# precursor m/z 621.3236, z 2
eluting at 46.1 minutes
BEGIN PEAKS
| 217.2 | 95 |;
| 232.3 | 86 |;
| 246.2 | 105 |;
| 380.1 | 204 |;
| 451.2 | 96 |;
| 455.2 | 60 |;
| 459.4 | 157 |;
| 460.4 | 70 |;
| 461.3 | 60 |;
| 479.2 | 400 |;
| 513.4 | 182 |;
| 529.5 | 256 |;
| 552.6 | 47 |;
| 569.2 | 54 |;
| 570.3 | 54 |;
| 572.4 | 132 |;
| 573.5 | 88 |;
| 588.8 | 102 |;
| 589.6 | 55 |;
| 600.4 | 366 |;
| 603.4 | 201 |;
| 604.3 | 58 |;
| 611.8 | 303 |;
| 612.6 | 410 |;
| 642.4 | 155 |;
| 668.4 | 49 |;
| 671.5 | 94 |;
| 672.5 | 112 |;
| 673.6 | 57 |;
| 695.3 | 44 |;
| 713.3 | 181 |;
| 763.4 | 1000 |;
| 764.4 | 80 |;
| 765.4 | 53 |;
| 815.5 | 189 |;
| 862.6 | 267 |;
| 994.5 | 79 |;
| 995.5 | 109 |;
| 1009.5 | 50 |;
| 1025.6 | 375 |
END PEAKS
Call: SEYVYAPLATK 99%
PTMs: none | Calculated monoisotopic mass: 1240.6340 Da | Share of listed intensity explained: 64% | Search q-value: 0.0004 | Neutral mass: 1240.633 Da
Peak annotations:
| m/z | ion |
|---|---|
| 763.4 | y_7+ |
| 612.6 | precursor-H2O++ |
| 479.2 | b_4+ |
| 1025.6 | y_9+ |
| 600.4 | y_6+ |
| 862.6 | y_8+ |
| 529.5 | y_5+ |
| 380.1 | b_3+ |
| 513.4 | y_9++ |
| 713.3 | b_6+ |
| 642.4 | b_5+ |
| 451.2 | a_4+ |
| 217.2 | b_2+ |
| 764.4 | y_7+ isotope |
| 994.5 | b_9+ |
| 695.3 | b_6-H2O+ |

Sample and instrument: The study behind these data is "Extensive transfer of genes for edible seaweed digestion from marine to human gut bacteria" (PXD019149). Derived from Bacteroides thetaiotaomicron. Experimental condition: strain: 3731. Proteolysis: trypsin. How were the spectra acquired? On LTQ Orbitrap Classic, using CID. Low-resolution MS/MS; allow 0.5 m/z on fragment masses.